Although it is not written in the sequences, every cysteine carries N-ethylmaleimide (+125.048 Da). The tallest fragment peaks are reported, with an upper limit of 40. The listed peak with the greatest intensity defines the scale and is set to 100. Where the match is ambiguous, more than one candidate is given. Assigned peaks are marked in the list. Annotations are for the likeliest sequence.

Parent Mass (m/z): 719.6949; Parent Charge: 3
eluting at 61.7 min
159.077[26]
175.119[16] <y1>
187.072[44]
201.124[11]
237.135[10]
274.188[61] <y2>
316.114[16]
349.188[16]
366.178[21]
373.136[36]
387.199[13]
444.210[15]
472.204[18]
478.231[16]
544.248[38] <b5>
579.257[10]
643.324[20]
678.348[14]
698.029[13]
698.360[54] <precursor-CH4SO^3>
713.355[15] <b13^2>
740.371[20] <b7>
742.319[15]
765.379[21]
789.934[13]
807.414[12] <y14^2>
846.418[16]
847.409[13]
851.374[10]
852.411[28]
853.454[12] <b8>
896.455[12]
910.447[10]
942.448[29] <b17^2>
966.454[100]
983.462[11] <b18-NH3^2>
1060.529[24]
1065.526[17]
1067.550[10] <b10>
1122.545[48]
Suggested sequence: NRGTDPVLVDDKDVM[+15.9949]PDVR [highly likely]
Formula: C89H149N27O33S
Share of listed intensity explained: 31%
Bonds covered: 7 of 18
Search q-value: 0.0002
Protein match: Glucose-6-phosphate isomerase (Pgi, P52029)
Location: 110-128
Neutral mass: 2156.063 Da
Order taken from the database: N1-D5, P6-V7, V9-D10, D11-D13, V14-D17

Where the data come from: Derived from Drosophila melanogaster. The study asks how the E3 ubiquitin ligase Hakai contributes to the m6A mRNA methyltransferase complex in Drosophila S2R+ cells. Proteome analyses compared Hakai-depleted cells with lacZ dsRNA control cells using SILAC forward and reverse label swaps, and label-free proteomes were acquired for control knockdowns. Experimental condition: strain: S2R+; material: cells; silac mix: Hakai knockdown (heavy) vs lacZ control knockdown (light), forward. The protease here was trypsin. Instrument: Q Exactive Plus (fragmentation by HCD).